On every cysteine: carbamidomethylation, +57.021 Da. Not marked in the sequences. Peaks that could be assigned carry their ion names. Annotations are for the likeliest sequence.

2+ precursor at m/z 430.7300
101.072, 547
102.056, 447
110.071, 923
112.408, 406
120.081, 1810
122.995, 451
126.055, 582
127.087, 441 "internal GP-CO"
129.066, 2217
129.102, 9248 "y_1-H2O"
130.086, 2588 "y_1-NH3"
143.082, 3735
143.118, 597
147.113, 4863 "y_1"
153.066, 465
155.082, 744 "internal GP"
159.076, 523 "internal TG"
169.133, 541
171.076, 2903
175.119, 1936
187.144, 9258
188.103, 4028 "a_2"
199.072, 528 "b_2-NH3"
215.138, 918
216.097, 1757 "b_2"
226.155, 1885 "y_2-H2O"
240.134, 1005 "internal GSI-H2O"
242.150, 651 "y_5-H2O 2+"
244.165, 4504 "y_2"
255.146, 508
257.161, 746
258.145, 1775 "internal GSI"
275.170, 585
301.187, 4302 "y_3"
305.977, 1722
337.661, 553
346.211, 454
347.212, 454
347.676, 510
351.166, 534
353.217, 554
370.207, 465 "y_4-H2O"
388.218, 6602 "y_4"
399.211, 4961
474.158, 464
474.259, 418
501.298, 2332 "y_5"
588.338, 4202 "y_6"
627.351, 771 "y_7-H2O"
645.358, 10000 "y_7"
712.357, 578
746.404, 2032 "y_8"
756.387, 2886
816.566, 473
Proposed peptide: NTGSISGPK
Probability: 0.90
PTMs: none | Formula: C35H61N11O14 | Mass error: +6.4 ppm | Share of listed intensity explained: 60% | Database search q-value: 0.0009 | Organism: Homo sapiens | Residues the ladder does not order: none

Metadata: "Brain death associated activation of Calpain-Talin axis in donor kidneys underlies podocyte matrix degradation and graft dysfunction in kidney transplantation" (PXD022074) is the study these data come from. The sample was obtained from Homo sapiens. Recorded for this sample: run type: fraction series; material: kidney cortex biopsy, pooled; fraction: gel slice 03. Cleaved with trypsin. Acquisition instrument: Q Exactive HF.